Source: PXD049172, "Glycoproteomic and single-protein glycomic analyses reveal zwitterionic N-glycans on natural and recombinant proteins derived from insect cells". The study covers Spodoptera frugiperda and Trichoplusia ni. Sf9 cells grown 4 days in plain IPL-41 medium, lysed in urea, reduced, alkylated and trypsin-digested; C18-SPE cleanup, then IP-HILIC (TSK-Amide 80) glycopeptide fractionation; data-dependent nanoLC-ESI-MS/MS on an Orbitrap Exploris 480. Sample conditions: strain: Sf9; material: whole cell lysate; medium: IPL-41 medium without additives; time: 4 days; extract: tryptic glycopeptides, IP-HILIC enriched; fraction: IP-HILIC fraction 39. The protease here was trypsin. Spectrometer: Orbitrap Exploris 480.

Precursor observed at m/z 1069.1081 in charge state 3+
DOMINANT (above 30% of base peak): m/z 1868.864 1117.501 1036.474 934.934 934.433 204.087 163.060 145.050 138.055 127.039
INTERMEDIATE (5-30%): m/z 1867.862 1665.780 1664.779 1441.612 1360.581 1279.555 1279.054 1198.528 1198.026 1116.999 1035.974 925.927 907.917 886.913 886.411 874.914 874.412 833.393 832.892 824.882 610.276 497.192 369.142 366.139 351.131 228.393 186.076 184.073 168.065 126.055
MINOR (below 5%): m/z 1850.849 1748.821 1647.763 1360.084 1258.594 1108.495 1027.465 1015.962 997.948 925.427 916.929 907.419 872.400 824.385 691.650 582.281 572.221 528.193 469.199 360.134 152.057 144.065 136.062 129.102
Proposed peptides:
#1 C[+57.0215]AQHISFSSRN[+1540.5285]ETK	90%
PTMs: carbamidomethylation on C1 and an N-glycan of composition HexNAc2Hex7 on N11
Chemical formula: C126H205N25O69S
Theoretical neutral mass: 3204.3022 Da
Error: +0.1 ppm
Matched intensity: 57%
Bond coverage: 3 of 13
Precursor neutral mass: 3204.302 Da
Order not shown by the fragments: C1-Q3, S6-K14
Identified fragments:
* 360.134 = b3
* 497.192 = b4
* 610.276 = b5
* 129.102 = y1-H2O
* 469.199 = a4
* 582.281 = a5
* 138.055 = HexNAc fragment
* 144.065 = HexNAc fragment
* 168.065 = HexNAc-2H2O
* 186.076 = HexNAc-H2O
* 204.087 = HexNAc
* 366.139 = HexHexNAc
* 528.193 = Hex2HexNAc
* 832.892 = Y0++
* 934.433 = Y1++
* 1035.974 = Y2++
* 1116.999 = Y3++
* 1198.026 = Y4++
* 1279.054 = Y5++
* 1664.779 = Y0
* 1867.862 = Y1
* 934.934 = Y1++ isotope
* 1117.501 = Y3++ isotope
* 1198.528 = Y4++ isotope
* 1665.780 = Y0 isotope
* 1868.864 = Y1 isotope